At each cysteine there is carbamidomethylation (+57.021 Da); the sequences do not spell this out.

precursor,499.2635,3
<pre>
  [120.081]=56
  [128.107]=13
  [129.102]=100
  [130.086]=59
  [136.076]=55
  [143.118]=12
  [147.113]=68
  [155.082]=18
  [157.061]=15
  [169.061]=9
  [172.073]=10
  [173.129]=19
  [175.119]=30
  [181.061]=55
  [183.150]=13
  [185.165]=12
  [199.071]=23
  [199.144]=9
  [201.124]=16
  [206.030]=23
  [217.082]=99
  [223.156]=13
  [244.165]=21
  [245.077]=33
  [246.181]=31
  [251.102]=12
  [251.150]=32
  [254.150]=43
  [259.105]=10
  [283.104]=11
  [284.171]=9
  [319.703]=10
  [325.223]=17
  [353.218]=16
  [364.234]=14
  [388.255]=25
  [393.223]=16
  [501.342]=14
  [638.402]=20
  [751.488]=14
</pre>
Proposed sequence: DEEGNSLLHIAAVK
ID confidence: 0.99
Elemental formula: C64H106N18O23
Calculated monoisotopic mass: 1494.7678 Da
Mass error: +0.6 ppm
Explained intensity: 48%
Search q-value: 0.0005
Protein: Ankyrin repeat protein (TDE_2693, Q73J83)
Residues: 63-76
Organism: Treponema denticola
Marked peaks: 147.113 [y(1)], 246.181 [y(2)], 388.255 [y(4)], 501.342 [y(5)], 638.402 [y(6)], 319.703 [y(6) 2+], 751.488 [y(7)], 245.077 [b(2)], 129.102 [y(1)-H2O], 130.086 [y(1)-NH3], 217.082 [a(2)], 259.105 [int(GNS)], 364.234 [int(LLH)], 393.223 [int(HIAA)]

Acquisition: Derived from Treponema denticola ATCC 35405. Conditions of this sample: strain: ATCC 35405. Proteolysis: trypsin. Mass spectrometer used: Q Exactive.